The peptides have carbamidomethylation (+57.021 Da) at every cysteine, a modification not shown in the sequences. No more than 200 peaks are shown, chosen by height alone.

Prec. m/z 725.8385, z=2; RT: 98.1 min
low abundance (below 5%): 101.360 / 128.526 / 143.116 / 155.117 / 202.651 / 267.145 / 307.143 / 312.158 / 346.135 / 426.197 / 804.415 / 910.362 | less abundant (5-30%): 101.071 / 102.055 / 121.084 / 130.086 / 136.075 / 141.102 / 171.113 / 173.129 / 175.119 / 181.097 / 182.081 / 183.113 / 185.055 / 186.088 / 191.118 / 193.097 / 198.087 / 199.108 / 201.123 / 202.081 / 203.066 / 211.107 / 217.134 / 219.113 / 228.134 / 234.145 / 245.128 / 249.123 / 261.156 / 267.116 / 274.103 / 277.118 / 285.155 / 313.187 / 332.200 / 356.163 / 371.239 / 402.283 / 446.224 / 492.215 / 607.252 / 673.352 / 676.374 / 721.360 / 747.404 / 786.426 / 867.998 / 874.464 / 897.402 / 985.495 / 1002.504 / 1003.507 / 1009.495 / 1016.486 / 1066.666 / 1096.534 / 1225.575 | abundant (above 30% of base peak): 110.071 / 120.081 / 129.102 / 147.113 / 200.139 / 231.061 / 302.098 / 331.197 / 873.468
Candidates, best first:
1. DDAFESLNLDPSK (confidence 99%)
Mods: none | Explained intensity: 64% | Order not shown by the fragments: N8-L9
Ions assigned:
147.11: y1
234.15: y2
331.20: y3
446.22: y4
673.35: y6
786.43: y7
873.47: y8
1002.50: y9
231.06: b2
302.10: b3
129.10: y1-H2O
130.09: y1-NH3
313.19: y3-H2O
203.07: a2
274.10: a3
173.13: internal SL-CO
183.11: internal SL-H2O
191.12: internal AF-CO
200.14: internal LN-CO
201.12: internal SL
219.11: internal AF
228.13: internal LN
249.12: internal FE-CO
277.12: internal FE
102.06: immonium E
120.08: immonium F
121.08: immonium F isotope
332.20: y3 isotope
874.46: y8 isotope
1003.51: y9 isotope

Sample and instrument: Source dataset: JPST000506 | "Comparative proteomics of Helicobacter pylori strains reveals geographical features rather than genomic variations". Sample details: organism: Helicobacter pylori. Cleaved with trypsin.